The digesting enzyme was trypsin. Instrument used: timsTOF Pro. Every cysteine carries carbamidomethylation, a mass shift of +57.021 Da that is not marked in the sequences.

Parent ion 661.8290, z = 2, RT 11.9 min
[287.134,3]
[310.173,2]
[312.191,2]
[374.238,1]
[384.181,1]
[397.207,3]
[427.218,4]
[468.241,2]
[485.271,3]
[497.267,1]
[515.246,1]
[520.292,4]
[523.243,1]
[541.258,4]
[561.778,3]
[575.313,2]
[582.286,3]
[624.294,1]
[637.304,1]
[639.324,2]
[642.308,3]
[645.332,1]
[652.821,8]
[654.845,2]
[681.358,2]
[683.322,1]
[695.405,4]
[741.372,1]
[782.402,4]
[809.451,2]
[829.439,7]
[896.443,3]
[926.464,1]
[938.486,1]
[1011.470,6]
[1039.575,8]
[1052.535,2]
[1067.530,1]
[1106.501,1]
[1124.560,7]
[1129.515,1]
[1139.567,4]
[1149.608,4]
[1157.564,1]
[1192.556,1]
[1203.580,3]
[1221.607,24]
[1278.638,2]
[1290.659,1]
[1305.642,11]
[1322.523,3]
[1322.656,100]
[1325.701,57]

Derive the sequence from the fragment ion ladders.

The precursor ion at m/z 661.8290 carries charge 2+, so its neutral mass is 1321.643 Da.

In the y series, reading runs from the C-terminus and begins at water plus a proton (19.018):
y2 310.173: +291.155 = maybe K + Y; order not shown
y3 397.207: +87.034 = S
y4 468.241: +71.034 = A
y5 582.286: +114.045 = N
y6 681.358: +99.072 = V
y7 782.402: +101.044 = T
y8 896.443: +114.041 = N
y9 1011.470: +115.027 = D
y10 1124.560: +113.090 = L/I
y11 1221.607: +97.047 = P
What remains between the final y ion and the whole peptide (MH+)? 101.04 = T

b series, read from the N-terminus, starting from a proton (1.007):
b? 312.191: +311.184 = a gap of unknown composition
b? 427.218: +115.027 = D
b? 541.258: +114.040 = N
b? 642.308: +101.050 = T
b? 741.372: +99.064 = V
b? 926.464: +185.092 = maybe A + N, or G + Q; order not shown
From the last b ion up to MH+ less water: 378.18 = a gap of unknown composition

Putting the steps together: TPLDNTVNAS[291.155]. This is not a full sequence. Any L could be I.

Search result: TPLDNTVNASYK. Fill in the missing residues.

291.155 Da is YK, whose residues add up to 291.158.
Whole peptide: calculated 1321.651 Da, measured 1321.643.

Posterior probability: 99%
Marked peaks:
* 1322.656 = prec
* 1221.607 = y11
* 652.821 = prec-H2O++
* 1124.560 = y10
* 1011.470 = y9
* 427.218 = b4
* 782.402 = y7
* 541.258 = b5
* 582.286 = y5
* 896.443 = y8
* 642.308 = b6
* 397.207 = y3
* 681.358 = y6
* 468.241 = y4
* 312.191 = b3
* 310.173 = y2
* 523.243 = b5-H2O
* 741.372 = b7
* 926.464 = b9
* 624.294 = b6-H2O